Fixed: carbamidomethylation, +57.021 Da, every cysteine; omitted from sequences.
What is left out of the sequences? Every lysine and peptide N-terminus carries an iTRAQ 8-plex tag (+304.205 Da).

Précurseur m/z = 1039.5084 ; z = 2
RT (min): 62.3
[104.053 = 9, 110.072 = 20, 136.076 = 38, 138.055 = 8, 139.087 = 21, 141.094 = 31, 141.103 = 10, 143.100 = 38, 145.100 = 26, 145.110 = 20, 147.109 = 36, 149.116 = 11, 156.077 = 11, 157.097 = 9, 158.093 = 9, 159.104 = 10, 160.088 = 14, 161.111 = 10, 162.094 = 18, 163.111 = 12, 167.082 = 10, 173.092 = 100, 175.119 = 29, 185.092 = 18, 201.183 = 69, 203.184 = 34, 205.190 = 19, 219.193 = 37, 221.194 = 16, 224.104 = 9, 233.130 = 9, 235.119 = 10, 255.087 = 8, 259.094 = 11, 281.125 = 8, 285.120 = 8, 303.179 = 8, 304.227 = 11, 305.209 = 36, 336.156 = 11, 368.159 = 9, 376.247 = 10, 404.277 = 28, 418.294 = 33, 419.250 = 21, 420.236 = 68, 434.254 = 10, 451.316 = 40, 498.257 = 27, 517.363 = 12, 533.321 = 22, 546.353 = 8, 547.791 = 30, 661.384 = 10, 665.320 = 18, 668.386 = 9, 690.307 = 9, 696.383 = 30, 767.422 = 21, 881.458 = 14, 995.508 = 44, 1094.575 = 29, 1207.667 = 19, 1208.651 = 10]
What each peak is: 175.119 y1 +R | 303.179 y3 +GA | 690.307 y6 +EEE | 418.294 b1 +I | 546.353 b2 +Q | 661.384 b3 +D | 158.093 y1-17
Possible peptides:
* IQDLEEQLDEEEGAR [45%]
* none of these [55%]
Neutral mass: 2077.002 Da

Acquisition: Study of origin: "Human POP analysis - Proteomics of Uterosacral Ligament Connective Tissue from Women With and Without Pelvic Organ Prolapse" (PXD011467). The specimen is from Homo sapiens. Sample details: material: uterosacral ligament connective tissue. Digestion protease: trypsin. Acquisition instrument: Q Exactive.